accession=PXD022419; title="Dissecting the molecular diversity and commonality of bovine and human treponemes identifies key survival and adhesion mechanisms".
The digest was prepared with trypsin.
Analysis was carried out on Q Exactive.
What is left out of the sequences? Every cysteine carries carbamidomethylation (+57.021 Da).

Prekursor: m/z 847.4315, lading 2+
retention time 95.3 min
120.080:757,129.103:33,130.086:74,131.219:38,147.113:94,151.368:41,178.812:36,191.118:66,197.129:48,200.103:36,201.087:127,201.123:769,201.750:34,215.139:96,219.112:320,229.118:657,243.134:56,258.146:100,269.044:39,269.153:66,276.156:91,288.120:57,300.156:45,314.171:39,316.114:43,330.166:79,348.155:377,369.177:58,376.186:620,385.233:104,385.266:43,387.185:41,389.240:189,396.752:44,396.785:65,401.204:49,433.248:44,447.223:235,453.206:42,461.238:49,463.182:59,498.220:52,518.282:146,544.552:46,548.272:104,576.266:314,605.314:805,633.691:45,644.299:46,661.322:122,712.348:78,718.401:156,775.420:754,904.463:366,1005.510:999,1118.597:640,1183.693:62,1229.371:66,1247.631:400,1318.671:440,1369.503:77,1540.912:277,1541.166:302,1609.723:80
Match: DIFAEITEGISELEK
Certainty: 99%
Mods: none
Elemental formula: C75H120N16O28
Mass error: +1.6 ppm
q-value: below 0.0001
Residues whose order the peaks leave open: D1-I2
What each peak is: 147.113 y(1) | 276.156 y(2) | 389.240 y(3) | 518.282 y(4) | 605.314 y(5) | 718.401 y(6) | 775.420 y(7) | 904.463 y(8) | 1005.510 y(9) | 1118.597 y(10) | 1247.631 y(11) | 1318.671 y(12) | 229.118 b(2) | 376.186 b(3) | 447.223 b(4) | 576.266 b(5) | 129.103 y(1)-18 | 130.086 y(1)-17 | 258.146 y(2)-18 | 201.123 a(2) | 548.272 a(5) | 191.118 int. FA-28 | 197.129 int. IT-18 | 201.087 int. AE | 215.139 int. IT | 219.112 int. FA | 243.134 int. EI | 288.120 int. TEG | 300.156 int. EGI | 314.171 int. AEI | 330.166 int. ISE | 348.155 int. FAE | 387.185 int. EGIS | 401.204 int. ITEG | 461.238 int. IFAE | 120.080 immonium F